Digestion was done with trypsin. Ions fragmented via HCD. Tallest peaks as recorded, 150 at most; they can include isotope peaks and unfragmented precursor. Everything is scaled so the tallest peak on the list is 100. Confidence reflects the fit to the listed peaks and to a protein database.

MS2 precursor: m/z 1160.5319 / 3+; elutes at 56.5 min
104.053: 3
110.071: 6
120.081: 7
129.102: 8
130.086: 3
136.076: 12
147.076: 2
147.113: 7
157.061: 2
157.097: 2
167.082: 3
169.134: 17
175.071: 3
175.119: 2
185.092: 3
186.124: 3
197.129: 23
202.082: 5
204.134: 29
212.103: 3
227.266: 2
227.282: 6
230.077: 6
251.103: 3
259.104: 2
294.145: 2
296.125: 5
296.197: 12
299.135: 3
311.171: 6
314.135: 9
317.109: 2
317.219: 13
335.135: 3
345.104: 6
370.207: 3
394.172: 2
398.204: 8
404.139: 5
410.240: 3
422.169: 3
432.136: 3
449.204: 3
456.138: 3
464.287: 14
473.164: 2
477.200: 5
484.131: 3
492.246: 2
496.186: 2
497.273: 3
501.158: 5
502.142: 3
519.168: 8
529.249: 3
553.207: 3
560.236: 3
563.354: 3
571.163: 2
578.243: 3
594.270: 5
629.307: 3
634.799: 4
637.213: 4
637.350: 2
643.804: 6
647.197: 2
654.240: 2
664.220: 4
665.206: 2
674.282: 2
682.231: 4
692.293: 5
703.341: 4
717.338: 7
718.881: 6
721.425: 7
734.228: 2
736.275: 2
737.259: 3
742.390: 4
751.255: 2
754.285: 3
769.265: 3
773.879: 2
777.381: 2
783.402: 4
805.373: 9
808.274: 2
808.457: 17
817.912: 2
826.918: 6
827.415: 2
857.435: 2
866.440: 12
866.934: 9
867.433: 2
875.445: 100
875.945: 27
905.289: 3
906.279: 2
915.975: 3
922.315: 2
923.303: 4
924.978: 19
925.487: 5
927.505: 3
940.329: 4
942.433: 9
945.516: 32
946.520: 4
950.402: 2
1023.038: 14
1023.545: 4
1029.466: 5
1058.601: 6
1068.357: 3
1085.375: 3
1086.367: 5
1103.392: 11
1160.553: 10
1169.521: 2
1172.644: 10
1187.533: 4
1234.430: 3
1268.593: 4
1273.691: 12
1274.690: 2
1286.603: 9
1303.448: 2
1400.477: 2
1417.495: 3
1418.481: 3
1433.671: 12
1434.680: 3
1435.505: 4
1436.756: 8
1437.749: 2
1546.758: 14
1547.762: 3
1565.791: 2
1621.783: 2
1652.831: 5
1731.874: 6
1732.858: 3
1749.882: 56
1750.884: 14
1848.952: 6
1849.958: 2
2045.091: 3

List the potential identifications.
* SSNDDYSGNYMSNPVVPSEYTNIHSGTVFIGK | 99%

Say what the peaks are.
M immonium (104.053); H immonium (110.071); F immonium (120.081); y1-H2O (129.102); y1-NH3 (130.086); Y immonium (136.076); a2 (147.076); y1 (147.113); b2-H2O (157.061); PS-CO internal (157.097); PS-H2O internal (167.082); PV-CO internal (169.134); b2 (175.071); PS internal (185.092); y2-H2O (186.124); PV internal (197.129); SN internal (202.082); y2 (204.134); NP internal (212.103); ND internal (230.077); YS internal (251.103); SGN internal (259.104); PSE-H2O internal (296.125); PVV internal (296.197); SNP internal (299.135); NPV internal (311.171); PSE internal (314.135); SND internal (317.109); y3 (317.219); GNY internal (335.135); NDD internal (345.104); SNPV internal (398.204); b4 (404.139); NPVV internal (410.240); YSGN internal (422.169); SNDD internal (432.136); y4 (464.287); PSEY internal (477.200); YTNI internal (492.246); NYMS internal (496.186); b5-H2O (501.158); b5-NH3 (502.142); b5 (519.168); y5 (563.354); PSEYT internal (578.243); y12^2 (637.350); a6 (654.240); b6-H2O (664.220); b6-NH3 (665.206); b6 (682.231); PSEYTN internal (692.293); y13^2 (718.881); y7 (721.425); b7-H2O (751.255); b7 (769.265); y14^2 (783.402); b8-H2O (808.274); y8 (808.457); y15-H2O^2 (817.912); y15^2 (826.918); y15^2+i (827.415); y16-H2O^2 (866.440); y16-H2O^2+i (866.934); y16-H2O^2+2i (867.433); y16^2 (875.445); y16^2+i (875.945); y17-H2O^2 (915.975); b9-H2O (922.315); b9-NH3 (923.303); y17^2 (924.978); y17^2+i (925.487); y9-H2O (927.505); b9 (940.329); y9 (945.516); y9+i (946.520); y19^2 (1023.038); y19^2+i (1023.545); y10 (1058.601); b10-H2O (1085.375); b10-NH3 (1086.367); b10 (1103.392); y11 (1172.644); b11 (1234.430); y12 (1273.691); y12+i (1274.690); b12-H2O (1303.448); b13-H2O (1417.495); b13-NH3 (1418.481); b13 (1435.505); y13 (1436.756); y13+i (1437.749); y14 (1565.791); y15 (1652.831); y16-H2O (1731.874); y16 (1749.882); y16+i (1750.884); y17 (1848.952); y17+i (1849.958)

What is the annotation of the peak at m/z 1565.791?
At m/z 1565.791: y14, corresponding to the last 14 residues (EYTNIHSGTVFIGK), charge 1+.

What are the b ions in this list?
b2, b4, b5, b6, b7, b9, b10, b11 and b13.

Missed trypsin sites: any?
The peptide contains none.

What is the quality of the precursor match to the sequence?
Theory gives m/z 1160.5281; the error is then +3.3 ppm.